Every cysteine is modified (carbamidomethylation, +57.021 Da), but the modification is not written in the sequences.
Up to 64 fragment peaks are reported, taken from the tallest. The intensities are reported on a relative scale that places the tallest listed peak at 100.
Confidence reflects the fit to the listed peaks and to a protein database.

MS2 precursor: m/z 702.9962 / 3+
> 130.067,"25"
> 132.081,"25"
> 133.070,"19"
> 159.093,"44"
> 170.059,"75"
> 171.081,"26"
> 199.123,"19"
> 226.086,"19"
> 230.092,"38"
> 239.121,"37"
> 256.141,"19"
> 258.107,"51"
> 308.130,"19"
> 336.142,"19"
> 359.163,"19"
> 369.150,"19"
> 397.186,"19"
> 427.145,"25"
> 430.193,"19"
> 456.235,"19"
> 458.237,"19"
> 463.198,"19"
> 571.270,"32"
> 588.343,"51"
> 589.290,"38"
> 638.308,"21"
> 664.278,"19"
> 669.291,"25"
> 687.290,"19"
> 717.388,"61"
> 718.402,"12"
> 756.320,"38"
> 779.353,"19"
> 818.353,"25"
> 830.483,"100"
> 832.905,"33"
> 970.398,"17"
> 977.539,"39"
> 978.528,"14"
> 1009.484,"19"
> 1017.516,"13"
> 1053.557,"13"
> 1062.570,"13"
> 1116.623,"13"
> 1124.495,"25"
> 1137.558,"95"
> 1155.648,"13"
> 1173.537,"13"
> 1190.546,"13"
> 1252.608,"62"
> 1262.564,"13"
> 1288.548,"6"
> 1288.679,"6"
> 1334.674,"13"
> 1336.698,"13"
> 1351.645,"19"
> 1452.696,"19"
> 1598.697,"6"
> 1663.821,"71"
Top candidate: WPCPNTVDCFISRPTEK
Confidence: 0.99
Formula: C92H139N25O28S2
Calculated monoisotopic mass: 2105.9663 Da
Error: +0.2 ppm
Matched intensity: 39%
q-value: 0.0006
Explained peaks:
> 130.067,"25" "y2-NH3^2"
> 132.081,"25" "n/a"
> 133.070,"19" "n/a"
> 159.093,"44" "imm W"
> 170.059,"75" "n/a"
> 171.081,"26" "n/a"
> 199.123,"19" "n/a"
> 226.086,"19" "n/a"
> 230.092,"38" "n/a"
> 239.121,"37" "n/a"
> 256.141,"19" "a2"
> 258.107,"51" "n/a"
> 308.130,"19" "n/a"
> 336.142,"19" "n/a"
> 359.163,"19" "n/a"
> 369.150,"19" "n/a"
> 397.186,"19" "n/a"
> 427.145,"25" "n/a"
> 430.193,"19" "int. NTVD"
> 456.235,"19" "n/a"
> 458.237,"19" "n/a"
> 463.198,"19" "n/a"
> 571.270,"32" "n/a"
> 588.343,"51" "n/a"
> 589.290,"38" "n/a"
> 638.308,"21" "n/a"
> 664.278,"19" "n/a"
> 669.291,"25" "n/a"
> 687.290,"19" "n/a"
> 717.388,"61" "y6"
> 718.402,"12" "n/a"
> 756.320,"38" "b6"
> 779.353,"19" "n/a"
> 818.353,"25" "n/a"
> 830.483,"100" "y7"
> 832.905,"33" "n/a"
> 970.398,"17" "b8"
> 977.539,"39" "y8"
> 978.528,"14" "n/a"
> 1009.484,"19" "n/a"
> 1017.516,"13" "n/a"
> 1053.557,"13" "n/a"
> 1062.570,"13" "n/a"
> 1116.623,"13" "n/a"
> 1124.495,"25" "n/a"
> 1137.558,"95" "y9"
> 1155.648,"13" "n/a"
> 1173.537,"13" "n/a"
> 1190.546,"13" "n/a"
> 1252.608,"62" "y10"
> 1262.564,"13" "n/a"
> 1288.548,"6" "n/a"
> 1288.679,"6" "n/a"
> 1334.674,"13" "n/a"
> 1336.698,"13" "n/a"
> 1351.645,"19" "y11"
> 1452.696,"19" "y12"
> 1598.697,"6" "n/a"
> 1663.821,"71" "y14"

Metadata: The sample material stems from Bos taurus. The study maps glucose uptake, transport and metabolism across regions of ex vivo cultured bovine lenses, using MALDI imaging of stable isotope-labelled glucose metabolites over incubation times. A gel-based proteomics arm detects glucose transporters (GLUTs) in micro-dissected epithelium and fibre cell regions of fresh lenses. Peptides were generated by digestion with trypsin. The instrument used was TripleTOF 5600.